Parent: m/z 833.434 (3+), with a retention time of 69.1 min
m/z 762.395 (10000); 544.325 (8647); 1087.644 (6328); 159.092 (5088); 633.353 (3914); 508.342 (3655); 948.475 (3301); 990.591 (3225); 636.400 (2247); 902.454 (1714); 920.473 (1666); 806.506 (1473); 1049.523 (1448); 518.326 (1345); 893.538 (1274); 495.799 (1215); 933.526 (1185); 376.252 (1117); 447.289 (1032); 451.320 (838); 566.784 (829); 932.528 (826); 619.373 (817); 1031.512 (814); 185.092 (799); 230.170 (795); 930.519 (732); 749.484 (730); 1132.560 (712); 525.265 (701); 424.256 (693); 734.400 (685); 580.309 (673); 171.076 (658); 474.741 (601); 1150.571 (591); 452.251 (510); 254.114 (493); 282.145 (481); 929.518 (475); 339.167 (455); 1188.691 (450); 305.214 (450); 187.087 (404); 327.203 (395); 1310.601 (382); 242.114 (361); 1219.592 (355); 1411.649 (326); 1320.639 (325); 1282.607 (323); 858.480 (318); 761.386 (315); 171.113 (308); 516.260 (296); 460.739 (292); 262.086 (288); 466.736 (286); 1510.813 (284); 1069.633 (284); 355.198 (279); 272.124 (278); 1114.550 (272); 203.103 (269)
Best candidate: [TMTpro]-AAADEWTTC[Carbamidomethyl]TPPSGLQGK[TMTpro] - almost certain
Mods: a TMTpro tag on the N-terminus, carbamidomethylation on C9 and a TMTpro tag on K18
Formula: C96[13C]14H174N24[15N]4O35S
Calculated mass: 2497.2768 Da
Backbone bonds with an ion: 17 of 17
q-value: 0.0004
From protein: Titin (Ttn, A2ASS6)
Protein's organism: Mus musculus
Precursor neutral mass: 2497.280 Da
Order not shown by the fragments: none
What each peak is:
451.320: y1
508.342: y2
636.400: y3
749.484: y4
806.506: y5
893.538: y6
990.591: y7
495.799: y7²⁺
1087.644: y8
544.325: y8²⁺
1188.691: y9
376.252: b1
447.289: b2
518.326: b3
633.353: b4
762.395: b5
948.475: b6
1049.523: b7
1150.571: b8
1310.601: b9
1411.649: b10
619.373: y3-NH3
1069.633: y8-H2O
1031.512: b7-H2O
1132.560: b8-H2O
734.400: a5
1282.607: a9
171.113: internal GL
185.092: internal PS
203.103: internal TT
242.114: internal PSG
262.086: internal TC[Carbamidomethyl]
282.145: internal PPS
339.167: internal PPSG
355.198: internal PSGL
452.251: internal PPSGL
580.309: internal PPSGLQ
159.092: immonium W
305.214: cleaved tag

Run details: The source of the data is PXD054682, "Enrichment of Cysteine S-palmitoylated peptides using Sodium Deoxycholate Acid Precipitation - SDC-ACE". Organisms in this study: Acyrthosiphon pisum and Mus musculus. Enzyme: trypsin. Peptide fragmentation: HCD.